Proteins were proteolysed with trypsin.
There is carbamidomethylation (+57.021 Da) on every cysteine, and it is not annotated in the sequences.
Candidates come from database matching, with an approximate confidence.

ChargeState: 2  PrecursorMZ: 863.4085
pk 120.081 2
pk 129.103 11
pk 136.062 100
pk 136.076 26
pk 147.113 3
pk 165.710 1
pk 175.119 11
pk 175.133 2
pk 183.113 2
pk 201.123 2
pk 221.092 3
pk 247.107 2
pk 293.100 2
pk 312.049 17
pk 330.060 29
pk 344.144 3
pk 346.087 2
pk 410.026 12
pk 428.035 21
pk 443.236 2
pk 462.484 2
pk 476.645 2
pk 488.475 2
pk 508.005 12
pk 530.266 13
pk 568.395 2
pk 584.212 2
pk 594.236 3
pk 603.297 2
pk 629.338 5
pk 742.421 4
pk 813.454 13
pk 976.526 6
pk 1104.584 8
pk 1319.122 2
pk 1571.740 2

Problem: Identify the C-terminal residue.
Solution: It is arginine (R).

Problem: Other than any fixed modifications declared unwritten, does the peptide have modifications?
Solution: None.

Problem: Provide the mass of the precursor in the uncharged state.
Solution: 1724.802 Da = 2 × (m/z − 1.00728).

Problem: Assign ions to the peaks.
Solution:
- 175.12: y1 +R
- 443.24: y4 +GPN
- 530.27: y5 +S
- 629.34: y6 +V
- 742.42: y7 +L
- 813.45: y8 +A
- 976.53: y9 +Y
- 1104.58: y10 +Q
- 344.14: b3 +LDD
- 201.12: a2
- 346.09: int(DDD)
- 136.08: immonium Y

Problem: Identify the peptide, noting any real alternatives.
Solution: LDDDYQYALVSGPNR
Confidence in the match: high
Competing matches: none

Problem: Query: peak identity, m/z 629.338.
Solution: At m/z 629.338: y6, corresponding to the last 6 residues (VSGPNR), charge 1+.

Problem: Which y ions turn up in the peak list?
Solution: y1, y4, y5, y6, y7, y8, y9 and y10.

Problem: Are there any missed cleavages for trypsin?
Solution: No, none.

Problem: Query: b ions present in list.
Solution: b3.